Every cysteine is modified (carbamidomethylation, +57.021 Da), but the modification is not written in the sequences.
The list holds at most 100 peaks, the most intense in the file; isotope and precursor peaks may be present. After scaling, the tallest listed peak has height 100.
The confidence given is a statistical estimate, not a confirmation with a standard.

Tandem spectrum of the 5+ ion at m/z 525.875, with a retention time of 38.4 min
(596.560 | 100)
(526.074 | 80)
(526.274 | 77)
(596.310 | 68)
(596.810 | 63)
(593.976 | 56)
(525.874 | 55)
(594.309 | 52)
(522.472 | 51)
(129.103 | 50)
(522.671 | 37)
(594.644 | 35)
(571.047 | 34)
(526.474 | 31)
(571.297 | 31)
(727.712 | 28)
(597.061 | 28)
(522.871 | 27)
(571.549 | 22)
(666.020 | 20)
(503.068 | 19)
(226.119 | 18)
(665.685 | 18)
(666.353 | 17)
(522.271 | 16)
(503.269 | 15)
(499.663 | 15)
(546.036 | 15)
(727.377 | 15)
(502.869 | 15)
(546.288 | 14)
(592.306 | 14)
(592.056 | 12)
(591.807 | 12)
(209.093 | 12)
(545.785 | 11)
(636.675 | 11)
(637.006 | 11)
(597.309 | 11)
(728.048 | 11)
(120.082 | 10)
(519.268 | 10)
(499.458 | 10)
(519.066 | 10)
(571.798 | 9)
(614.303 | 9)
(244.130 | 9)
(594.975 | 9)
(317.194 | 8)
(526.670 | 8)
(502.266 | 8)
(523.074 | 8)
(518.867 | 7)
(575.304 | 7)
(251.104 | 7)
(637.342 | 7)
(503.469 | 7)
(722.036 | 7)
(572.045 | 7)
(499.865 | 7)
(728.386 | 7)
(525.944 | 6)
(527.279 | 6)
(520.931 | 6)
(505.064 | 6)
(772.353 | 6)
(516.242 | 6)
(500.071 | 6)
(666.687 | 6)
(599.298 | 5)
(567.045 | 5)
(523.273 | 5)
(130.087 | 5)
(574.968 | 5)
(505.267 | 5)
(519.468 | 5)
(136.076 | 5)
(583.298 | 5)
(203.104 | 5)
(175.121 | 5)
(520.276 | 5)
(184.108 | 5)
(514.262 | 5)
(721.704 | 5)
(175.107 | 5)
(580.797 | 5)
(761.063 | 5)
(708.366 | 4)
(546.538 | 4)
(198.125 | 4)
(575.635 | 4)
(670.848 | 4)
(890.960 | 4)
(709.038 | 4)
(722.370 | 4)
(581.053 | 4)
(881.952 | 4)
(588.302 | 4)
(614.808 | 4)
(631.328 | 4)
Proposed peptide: DKTTGQSKGFAFISFHRREDAAR (almost certain)
Modified residues: none
Molecular formula: C114H177N37O35
Bond coverage: 12 of 22
Protein's organism: Homo sapiens
What each peak is:
175.12	y1
317.19	y3
502.27	y12(3+)
574.97	y14(3+)
593.98	y15(3+)
636.68	y16(3+)
665.69	y17(3+)
708.37	y18(3+)
727.38	y19(3+)
761.06	y20(3+)
502.87	y22(5+)
244.13	b2
614.30	y10-NH3(2+)
670.85	y11-NH3(2+)
881.95	y15-NH3(2+)
226.12	b2-H2O
522.27	p-H2O(5+)
522.47	p-NH3(5+)
525.87	p(5+)
120.08	Imm-F
503.07	y22(5+)+i
503.27	y22(5+)+2i
503.47	y22(5+)+3i
522.67	p-NH3(5+)+i
522.87	p-NH3(5+)+2i
523.07	p-NH3(5+)+3i
526.07	p(5+)+i
526.27	p(5+)+2i
526.47	p(5+)+3i
575.30	y14(3+)+i
575.64	y14(3+)+2i
594.31	y15(3+)+i
594.64	y15(3+)+2i
594.98	y15(3+)+3i
614.81	y10-NH3(2+)+i
637.01	y16(3+)+i
637.34	y16(3+)+2i
666.02	y17(3+)+i
666.35	y17(3+)+2i
666.69	y17(3+)+3i
727.71	y19(3+)+i
728.05	y19(3+)+2i
728.39	y19(3+)+3i

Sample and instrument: Sample species: Homo sapiens. Digest: trypsin. The technique used to fragment the peptides was HCD.